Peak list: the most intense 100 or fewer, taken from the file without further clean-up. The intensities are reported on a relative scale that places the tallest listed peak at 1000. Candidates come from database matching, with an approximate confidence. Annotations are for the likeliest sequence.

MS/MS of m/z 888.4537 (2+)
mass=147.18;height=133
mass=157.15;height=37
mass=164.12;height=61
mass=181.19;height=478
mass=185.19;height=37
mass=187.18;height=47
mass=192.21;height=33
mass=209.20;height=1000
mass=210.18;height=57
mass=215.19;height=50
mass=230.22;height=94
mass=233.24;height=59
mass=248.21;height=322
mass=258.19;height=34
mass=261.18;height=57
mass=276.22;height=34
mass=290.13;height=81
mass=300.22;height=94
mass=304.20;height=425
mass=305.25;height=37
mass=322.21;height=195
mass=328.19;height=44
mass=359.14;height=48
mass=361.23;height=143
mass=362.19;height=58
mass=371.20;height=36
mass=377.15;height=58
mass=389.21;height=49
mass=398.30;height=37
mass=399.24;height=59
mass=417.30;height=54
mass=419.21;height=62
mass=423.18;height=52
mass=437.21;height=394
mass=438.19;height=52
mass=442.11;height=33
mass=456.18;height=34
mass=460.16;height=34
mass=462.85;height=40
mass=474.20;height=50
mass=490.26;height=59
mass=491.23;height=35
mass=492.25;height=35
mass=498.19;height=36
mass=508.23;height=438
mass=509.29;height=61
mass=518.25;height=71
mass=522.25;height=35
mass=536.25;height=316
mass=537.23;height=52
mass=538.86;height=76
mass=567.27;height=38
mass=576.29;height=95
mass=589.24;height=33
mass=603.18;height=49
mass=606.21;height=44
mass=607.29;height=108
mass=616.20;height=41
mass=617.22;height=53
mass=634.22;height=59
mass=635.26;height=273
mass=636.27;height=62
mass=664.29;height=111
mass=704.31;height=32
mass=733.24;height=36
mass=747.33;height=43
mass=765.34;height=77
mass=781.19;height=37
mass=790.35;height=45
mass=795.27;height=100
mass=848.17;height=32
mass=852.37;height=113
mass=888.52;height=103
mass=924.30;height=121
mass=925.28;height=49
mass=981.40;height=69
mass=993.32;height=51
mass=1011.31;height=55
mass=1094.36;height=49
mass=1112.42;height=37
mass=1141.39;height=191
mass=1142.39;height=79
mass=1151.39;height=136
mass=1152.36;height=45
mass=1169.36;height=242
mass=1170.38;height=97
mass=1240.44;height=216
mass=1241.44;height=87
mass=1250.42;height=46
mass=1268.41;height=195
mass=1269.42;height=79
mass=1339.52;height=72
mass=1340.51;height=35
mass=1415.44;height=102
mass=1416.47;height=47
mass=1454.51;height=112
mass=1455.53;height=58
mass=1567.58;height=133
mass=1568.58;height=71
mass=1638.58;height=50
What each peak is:
mz,ion
147.18,y1 +K
248.21,y2 +T
361.23,y3 +L
508.23,y4 +F
607.29,y5 +V
664.29,y6 +G
765.34,y7 +T
852.37,y8 +S
981.40,y9 +E
1141.39,y10 +C[+57.0215]
1240.44,y11 +V
1339.52,y12 +V
1454.51,y13 +D
1567.58,y14 +I
209.20,b2 +HA
322.21,b3 +I
437.21,b4 +D
536.25,b5 +V
635.26,b6 +V
795.27,b7 +C[+57.0215]
924.30,b8 +E
1011.31,b9 +S
1112.42,b10 +T
1169.36,b11 +G
1268.41,b12 +V
1415.44,b13 +F
490.26,y4-H2O
589.24,y5-H2O
747.33,y7-H2O
304.20,b3-H2O
419.21,b4-H2O
518.25,b5-H2O
617.22,b6-H2O
993.32,b9-H2O
1094.36,b10-H2O
1151.39,b11-H2O
576.29,b11-H2O²⁺
1250.42,b12-H2O
181.19,a2
438.19,b4 iso1
509.29,y4 iso1
537.23,b5 iso1
636.27,b6 iso1
925.28,b8 iso1
1142.39,y10 iso1
1152.36,b11-H2O iso1
1170.38,b11 iso1
1241.44,y11 iso1
1269.42,b12 iso1
1340.51,y12 iso1
1416.47,b13 iso1
1455.53,y13 iso1
1568.58,y14 iso1
Sequence: HAIDVVC[+57.0215]ESTGVFLTK
How sure: 99%
Mods: carbamidomethylation on C7
Calculated monoisotopic mass: 1774.8924 Da
Precursor mass error: +0.3 ppm
Intensity explained: 77%
Backbone bonds with an ion: 14 of 15

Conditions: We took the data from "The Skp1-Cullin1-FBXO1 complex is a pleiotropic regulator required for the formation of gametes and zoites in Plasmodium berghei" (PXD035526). The origin of the sample is Plasmodium berghei anka. The study examines the role of the SKP1/Cullin1/FBXO1 E3 ubiquitin ligase complex across Plasmodium berghei development. These runs are anti-HA co-immunoprecipitations of HA-tagged complex components (for example RBX1, SKP1, FBXO1, FBXL2, CDPK1) from purified gametocytes or ookinetes, compared with untagged wild-type controls, to identify interacting proteins. Low-resolution MS/MS; allow 0.5 m/z on fragment masses.